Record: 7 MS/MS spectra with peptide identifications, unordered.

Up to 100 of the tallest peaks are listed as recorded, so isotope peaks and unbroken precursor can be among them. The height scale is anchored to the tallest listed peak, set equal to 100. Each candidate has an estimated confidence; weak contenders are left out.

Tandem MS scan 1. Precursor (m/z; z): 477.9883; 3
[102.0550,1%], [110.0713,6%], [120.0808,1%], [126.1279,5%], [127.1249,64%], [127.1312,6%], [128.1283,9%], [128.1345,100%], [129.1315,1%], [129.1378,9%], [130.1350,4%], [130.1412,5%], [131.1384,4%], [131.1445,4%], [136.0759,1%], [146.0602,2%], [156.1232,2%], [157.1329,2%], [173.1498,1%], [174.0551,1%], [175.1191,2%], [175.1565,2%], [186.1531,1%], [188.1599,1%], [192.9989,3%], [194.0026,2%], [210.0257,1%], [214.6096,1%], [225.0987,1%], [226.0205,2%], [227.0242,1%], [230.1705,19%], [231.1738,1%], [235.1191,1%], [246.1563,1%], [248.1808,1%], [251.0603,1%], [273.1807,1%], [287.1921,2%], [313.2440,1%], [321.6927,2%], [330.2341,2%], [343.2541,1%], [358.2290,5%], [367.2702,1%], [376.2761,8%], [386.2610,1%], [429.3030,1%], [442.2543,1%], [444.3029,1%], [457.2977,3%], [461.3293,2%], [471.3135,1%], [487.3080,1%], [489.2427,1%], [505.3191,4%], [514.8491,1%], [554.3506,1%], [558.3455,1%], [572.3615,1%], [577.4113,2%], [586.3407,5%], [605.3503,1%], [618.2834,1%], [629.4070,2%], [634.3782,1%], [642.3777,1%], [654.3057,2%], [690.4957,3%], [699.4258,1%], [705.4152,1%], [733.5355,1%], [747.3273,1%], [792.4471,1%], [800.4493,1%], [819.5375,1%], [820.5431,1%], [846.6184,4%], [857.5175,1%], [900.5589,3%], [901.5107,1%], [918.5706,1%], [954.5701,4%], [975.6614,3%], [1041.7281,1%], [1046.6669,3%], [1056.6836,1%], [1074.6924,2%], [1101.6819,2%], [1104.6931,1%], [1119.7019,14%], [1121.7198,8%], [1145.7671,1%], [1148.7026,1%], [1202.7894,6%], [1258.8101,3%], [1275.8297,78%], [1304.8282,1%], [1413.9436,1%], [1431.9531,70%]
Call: [+229.1629]-GAVELK[+229.1629]K[+229.1629]
Confidence in the match: 90%
Fragment assignments:
- 376.2761: y1
- 733.5355: y2
- 367.2702: y2^2
- 846.6184: y3
- 975.6614: y4
- 1145.7671: y6
- 287.1921: b1
- 358.2290: b2
- 457.2977: b3
- 586.3407: b4
- 699.4258: b5
- 1056.6836: b6
- 330.2341: a2
- 429.3030: a3
- 558.3455: a4
- 1431.9531: parent
- 102.0550: E immonium
- 230.1705: intact tag
- 126.1279: tag reporter
- 127.1249: tag reporter
- 127.1312: tag reporter
- 128.1283: tag reporter
- 128.1345: tag reporter
- 129.1315: tag reporter
- 129.1378: tag reporter
- 130.1350: tag reporter
- 130.1412: tag reporter
- 131.1384: tag reporter
- 131.1445: tag reporter
- 231.1738: intact tag 13C

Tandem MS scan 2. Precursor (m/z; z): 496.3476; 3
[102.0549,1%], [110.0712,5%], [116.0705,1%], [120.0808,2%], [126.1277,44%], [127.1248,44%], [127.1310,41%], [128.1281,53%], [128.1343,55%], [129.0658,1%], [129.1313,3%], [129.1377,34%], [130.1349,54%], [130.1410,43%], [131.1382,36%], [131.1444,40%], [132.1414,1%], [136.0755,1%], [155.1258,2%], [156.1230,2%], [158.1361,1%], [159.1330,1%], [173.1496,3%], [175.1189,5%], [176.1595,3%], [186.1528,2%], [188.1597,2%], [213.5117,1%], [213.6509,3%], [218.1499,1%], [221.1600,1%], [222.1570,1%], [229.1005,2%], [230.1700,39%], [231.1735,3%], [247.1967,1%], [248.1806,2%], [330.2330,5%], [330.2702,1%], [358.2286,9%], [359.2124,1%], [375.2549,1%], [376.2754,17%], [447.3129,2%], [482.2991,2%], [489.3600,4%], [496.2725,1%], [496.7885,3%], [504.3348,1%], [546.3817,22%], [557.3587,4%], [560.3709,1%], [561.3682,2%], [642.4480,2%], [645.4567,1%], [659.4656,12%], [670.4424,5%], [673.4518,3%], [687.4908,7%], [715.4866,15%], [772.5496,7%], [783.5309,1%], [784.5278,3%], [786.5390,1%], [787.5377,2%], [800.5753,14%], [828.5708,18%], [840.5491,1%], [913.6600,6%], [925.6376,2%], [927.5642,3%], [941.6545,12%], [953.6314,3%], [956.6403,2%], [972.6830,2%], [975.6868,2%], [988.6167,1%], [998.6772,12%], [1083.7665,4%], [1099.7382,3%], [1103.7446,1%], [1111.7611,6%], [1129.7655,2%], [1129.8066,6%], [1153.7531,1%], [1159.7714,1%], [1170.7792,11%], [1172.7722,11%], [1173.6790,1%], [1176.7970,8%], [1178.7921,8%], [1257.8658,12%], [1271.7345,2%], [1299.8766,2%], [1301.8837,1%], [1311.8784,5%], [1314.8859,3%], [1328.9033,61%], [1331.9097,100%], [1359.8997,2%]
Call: [+229.1629]-QK[+229.1629]LLGLK[+229.1629]
Confidence in the match: 99%
Fragment assignments:
- 376.2754: y1
- 489.3600: y2
- 546.3817: y3
- 659.4656: y4
- 330.2330: y4^2
- 772.5496: y5
- 1129.8066: y6
- 358.2286: b1
- 715.4866: b2
- 828.5708: b3
- 941.6545: b4
- 998.6772: b5
- 1111.7611: b6
- 687.4908: a2
- 800.5753: a3
- 913.6600: a4
- 1083.7665: a6
- 230.1700: intact tag
- 126.1277: tag reporter
- 127.1248: tag reporter
- 127.1310: tag reporter
- 128.1281: tag reporter
- 128.1343: tag reporter
- 129.1313: tag reporter
- 129.1377: tag reporter
- 130.1349: tag reporter
- 130.1410: tag reporter
- 131.1382: tag reporter
- 131.1444: tag reporter
- 132.1414: tag reporter 13C
- 231.1735: intact tag 13C

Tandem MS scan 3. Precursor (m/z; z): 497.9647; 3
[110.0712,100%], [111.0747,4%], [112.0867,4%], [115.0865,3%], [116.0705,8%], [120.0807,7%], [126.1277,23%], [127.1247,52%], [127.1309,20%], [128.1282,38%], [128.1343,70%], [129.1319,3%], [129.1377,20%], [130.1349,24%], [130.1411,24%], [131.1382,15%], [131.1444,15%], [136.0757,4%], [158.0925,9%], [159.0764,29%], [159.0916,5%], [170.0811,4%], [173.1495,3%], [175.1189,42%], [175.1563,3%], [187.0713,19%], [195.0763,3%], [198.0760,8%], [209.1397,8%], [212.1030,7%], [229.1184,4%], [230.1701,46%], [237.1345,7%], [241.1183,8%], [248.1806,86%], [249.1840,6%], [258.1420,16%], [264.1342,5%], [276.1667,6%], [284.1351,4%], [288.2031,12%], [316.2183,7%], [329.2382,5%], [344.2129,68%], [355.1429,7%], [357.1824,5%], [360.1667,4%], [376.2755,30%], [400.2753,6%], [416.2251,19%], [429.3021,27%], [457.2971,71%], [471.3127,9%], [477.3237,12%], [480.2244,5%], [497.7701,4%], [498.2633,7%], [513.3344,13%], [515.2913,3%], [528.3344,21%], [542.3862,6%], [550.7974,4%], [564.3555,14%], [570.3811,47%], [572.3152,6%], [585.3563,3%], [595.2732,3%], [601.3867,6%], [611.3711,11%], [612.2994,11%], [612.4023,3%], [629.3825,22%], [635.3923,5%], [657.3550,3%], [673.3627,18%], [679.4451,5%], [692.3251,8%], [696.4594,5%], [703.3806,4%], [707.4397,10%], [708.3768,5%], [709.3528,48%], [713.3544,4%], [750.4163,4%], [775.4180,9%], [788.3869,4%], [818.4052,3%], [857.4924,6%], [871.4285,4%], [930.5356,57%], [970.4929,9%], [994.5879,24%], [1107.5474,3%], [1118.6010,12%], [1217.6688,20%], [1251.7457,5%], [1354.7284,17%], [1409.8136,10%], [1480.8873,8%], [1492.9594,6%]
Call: [+229.1629]-VAAGTLDASTK[+229.1629]
Confidence in the match: 90%
Fragment assignments:
- 376.2755: y1
- 477.3237: y2
- 564.3555: y3
- 635.3923: y4
- 750.4163: y5
- 329.2382: b1
- 400.2753: b2
- 471.3127: b3
- 528.3344: b4
- 629.3825: b5
- 857.4924: b7
- 611.3711: b5-H2O
- 601.3867: a5
- 230.1701: intact tag
- 126.1277: tag reporter
- 127.1247: tag reporter
- 127.1309: tag reporter
- 128.1282: tag reporter
- 128.1343: tag reporter
- 129.1319: tag reporter
- 129.1377: tag reporter
- 130.1349: tag reporter
- 130.1411: tag reporter
- 131.1382: tag reporter
- 131.1444: tag reporter

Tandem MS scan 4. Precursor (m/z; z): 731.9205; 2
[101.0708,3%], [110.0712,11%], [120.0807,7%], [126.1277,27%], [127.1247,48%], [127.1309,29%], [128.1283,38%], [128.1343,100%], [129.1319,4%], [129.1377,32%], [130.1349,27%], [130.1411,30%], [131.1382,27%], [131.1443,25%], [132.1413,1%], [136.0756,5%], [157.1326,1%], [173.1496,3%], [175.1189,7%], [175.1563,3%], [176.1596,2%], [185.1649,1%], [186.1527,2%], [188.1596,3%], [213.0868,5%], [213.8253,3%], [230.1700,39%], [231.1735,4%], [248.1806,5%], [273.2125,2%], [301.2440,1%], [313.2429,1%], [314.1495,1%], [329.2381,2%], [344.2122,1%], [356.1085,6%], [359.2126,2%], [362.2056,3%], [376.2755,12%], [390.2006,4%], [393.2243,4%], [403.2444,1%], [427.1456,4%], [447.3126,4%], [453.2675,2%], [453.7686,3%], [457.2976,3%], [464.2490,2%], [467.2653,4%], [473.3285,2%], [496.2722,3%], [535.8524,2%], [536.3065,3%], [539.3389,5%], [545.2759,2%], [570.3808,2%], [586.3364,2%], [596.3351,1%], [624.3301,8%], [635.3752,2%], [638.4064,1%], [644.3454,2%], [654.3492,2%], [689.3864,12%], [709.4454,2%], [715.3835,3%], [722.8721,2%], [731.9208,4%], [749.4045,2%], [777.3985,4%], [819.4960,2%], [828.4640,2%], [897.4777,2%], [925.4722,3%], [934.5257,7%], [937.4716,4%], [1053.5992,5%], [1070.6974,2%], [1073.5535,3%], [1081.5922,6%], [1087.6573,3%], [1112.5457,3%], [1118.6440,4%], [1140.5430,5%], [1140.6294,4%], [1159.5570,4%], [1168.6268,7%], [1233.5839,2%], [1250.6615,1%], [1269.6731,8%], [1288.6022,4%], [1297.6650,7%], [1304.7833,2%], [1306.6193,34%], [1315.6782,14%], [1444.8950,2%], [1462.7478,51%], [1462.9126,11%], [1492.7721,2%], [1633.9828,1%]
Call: [+229.1629]-EELNLVC[+57.0215]K[+229.1629]
Confidence in the match: 90%
Fragment assignments:
- 376.2755: y1
- 536.3065: y2
- 635.3752: y3
- 359.2126: b1
- 715.3835: b4
- 828.4640: b5
- 731.9208: parent^2
- 230.1700: intact tag
- 126.1277: tag reporter
- 127.1247: tag reporter
- 127.1309: tag reporter
- 128.1283: tag reporter
- 128.1343: tag reporter
- 129.1319: tag reporter
- 129.1377: tag reporter
- 130.1349: tag reporter
- 130.1411: tag reporter
- 131.1382: tag reporter
- 131.1443: tag reporter
- 132.1413: tag reporter 13C
- 231.1735: intact tag 13C

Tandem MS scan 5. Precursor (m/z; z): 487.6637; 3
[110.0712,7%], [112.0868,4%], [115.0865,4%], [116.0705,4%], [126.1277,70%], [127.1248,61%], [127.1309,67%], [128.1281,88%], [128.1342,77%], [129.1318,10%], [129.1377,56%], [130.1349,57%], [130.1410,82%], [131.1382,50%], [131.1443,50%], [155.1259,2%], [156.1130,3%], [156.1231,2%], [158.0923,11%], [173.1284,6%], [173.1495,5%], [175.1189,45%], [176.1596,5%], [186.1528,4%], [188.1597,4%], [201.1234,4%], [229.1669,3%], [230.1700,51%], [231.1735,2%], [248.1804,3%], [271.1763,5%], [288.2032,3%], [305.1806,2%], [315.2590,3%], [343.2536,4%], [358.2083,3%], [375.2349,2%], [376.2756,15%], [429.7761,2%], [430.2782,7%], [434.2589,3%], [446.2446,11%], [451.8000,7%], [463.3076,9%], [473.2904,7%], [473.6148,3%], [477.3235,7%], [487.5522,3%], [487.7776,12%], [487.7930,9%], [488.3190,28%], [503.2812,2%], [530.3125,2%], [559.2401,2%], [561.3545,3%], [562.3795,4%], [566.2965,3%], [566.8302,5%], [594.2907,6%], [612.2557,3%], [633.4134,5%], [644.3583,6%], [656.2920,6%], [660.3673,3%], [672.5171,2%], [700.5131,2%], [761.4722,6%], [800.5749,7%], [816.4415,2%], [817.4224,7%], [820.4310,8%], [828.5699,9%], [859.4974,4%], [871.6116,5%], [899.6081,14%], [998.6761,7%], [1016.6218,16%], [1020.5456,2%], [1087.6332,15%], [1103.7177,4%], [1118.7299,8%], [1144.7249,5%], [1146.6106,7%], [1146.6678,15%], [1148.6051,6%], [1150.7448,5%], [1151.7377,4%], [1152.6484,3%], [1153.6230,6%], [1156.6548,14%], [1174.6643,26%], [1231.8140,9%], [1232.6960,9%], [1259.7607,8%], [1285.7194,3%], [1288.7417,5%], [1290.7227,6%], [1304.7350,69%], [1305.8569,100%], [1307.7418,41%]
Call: [+229.1629]-LK[+229.1629]GAAVSK[+229.1629]
Confidence in the match: 90%
Fragment assignments:
- 376.2756: y1
- 463.3076: y2
- 562.3795: y3
- 633.4134: y4
- 761.4722: y6
- 1118.7299: y7
- 343.2536: b1
- 700.5131: b2
- 828.5699: b4
- 899.6081: b5
- 998.6761: b6
- 315.2590: a1
- 672.5171: a2
- 800.5749: a4
- 871.6116: a5
- 230.1700: intact tag
- 126.1277: tag reporter
- 127.1248: tag reporter
- 127.1309: tag reporter
- 128.1281: tag reporter
- 128.1342: tag reporter
- 129.1318: tag reporter
- 129.1377: tag reporter
- 130.1349: tag reporter
- 130.1410: tag reporter
- 131.1382: tag reporter
- 131.1443: tag reporter
- 231.1735: intact tag 13C

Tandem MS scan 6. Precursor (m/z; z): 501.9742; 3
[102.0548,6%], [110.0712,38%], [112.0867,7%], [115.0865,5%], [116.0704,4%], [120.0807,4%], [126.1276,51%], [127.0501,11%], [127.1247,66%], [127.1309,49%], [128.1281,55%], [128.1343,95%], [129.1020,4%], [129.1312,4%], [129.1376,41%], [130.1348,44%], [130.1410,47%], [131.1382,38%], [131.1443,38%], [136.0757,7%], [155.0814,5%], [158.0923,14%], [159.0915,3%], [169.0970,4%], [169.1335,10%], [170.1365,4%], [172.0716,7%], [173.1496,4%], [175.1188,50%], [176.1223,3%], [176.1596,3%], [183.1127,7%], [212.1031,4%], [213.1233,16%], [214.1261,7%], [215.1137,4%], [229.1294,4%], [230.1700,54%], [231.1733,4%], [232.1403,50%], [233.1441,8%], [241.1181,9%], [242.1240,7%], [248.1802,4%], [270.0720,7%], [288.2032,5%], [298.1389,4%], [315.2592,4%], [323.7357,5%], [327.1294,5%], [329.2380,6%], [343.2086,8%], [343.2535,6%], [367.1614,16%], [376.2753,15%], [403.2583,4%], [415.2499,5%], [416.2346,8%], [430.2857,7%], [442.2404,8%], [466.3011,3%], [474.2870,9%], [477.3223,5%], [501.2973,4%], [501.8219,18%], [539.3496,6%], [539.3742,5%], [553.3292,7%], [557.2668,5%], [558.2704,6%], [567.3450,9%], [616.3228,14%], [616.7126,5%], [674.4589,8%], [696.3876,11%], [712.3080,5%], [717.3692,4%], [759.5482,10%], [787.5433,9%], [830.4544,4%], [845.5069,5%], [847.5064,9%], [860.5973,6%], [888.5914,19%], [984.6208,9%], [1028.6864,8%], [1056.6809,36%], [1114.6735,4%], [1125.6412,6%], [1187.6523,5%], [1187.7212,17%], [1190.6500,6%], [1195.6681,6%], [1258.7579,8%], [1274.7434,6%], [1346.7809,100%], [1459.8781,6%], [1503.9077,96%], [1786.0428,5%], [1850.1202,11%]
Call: [+229.1629]-SK[+229.1629]ITPAMAAR
Confidence in the match: 99%
Fragment assignments:
- 175.1188: y1
- 616.3228: y6
- 717.3692: y7
- 830.4544: y8
- 674.4589: b2
- 787.5433: b3
- 888.5914: b4
- 1056.6809: b6
- 1187.7212: b7
- 1258.7579: b8
- 158.0923: y1-NH3
- 229.1294: y2-NH3
- 759.5482: a3
- 860.5973: a4
- 1028.6864: a6
- 1503.9077: parent
- 112.0867: R-NH3 immonium
- 230.1700: intact tag
- 126.1276: tag reporter
- 127.1247: tag reporter
- 127.1309: tag reporter
- 128.1281: tag reporter
- 128.1343: tag reporter
- 129.1312: tag reporter
- 129.1376: tag reporter
- 130.1348: tag reporter
- 130.1410: tag reporter
- 131.1382: tag reporter
- 131.1443: tag reporter
- 176.1223: y1 13C
- 231.1733: intact tag 13C

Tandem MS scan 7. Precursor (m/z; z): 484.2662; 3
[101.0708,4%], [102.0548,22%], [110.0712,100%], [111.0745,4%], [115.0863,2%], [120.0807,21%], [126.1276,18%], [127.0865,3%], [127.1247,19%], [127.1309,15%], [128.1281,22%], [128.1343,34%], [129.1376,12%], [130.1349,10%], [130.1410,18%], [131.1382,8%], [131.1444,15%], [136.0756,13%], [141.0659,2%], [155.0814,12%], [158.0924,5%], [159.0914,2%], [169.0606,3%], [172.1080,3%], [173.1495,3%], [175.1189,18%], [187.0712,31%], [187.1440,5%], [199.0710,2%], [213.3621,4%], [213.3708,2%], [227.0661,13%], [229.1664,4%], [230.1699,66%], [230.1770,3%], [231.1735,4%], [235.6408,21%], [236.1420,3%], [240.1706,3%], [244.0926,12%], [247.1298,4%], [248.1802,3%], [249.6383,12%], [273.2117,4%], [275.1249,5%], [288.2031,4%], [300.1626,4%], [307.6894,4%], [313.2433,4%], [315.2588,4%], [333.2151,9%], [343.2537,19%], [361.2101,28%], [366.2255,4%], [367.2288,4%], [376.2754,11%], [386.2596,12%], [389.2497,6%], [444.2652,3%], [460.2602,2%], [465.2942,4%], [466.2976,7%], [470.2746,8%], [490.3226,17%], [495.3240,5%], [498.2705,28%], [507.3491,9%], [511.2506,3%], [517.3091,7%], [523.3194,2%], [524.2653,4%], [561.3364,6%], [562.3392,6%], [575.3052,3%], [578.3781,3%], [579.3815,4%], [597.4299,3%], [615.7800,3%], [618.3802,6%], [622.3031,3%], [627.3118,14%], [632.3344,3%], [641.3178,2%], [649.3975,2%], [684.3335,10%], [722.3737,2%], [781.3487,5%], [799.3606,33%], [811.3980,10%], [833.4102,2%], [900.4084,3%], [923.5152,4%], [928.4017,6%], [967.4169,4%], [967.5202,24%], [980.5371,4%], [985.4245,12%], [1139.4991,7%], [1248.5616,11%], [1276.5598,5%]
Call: [+229.1629]-LFQSNDQTLR
Confidence in the match: 90%
Fragment assignments:
- 175.1189: y1
- 288.2031: y2
- 389.2497: y3
- 517.3091: y4
- 632.3344: y5
- 833.4102: y7
- 343.2537: b1
- 490.3226: b2
- 618.3802: b3
- 158.0924: y1-NH3
- 315.2588: a1
- 101.0708: Q immonium
- 120.0807: F immonium
- 230.1699: intact tag
- 126.1276: tag reporter
- 127.1247: tag reporter
- 127.1309: tag reporter
- 128.1281: tag reporter
- 128.1343: tag reporter
- 129.1376: tag reporter
- 130.1349: tag reporter
- 130.1410: tag reporter
- 131.1382: tag reporter
- 131.1444: tag reporter
- 231.1735: intact tag 13C

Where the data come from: Species of origin: Homo sapiens. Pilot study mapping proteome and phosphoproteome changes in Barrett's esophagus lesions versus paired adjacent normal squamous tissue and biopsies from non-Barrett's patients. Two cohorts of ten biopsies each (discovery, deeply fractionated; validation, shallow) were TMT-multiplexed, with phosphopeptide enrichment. Enzyme: trypsin. MS/MS acquired on Q Exactive HF-X. The peak lists were processed by MaxQuant, which moves fragments of known charge to their 1+ m/z.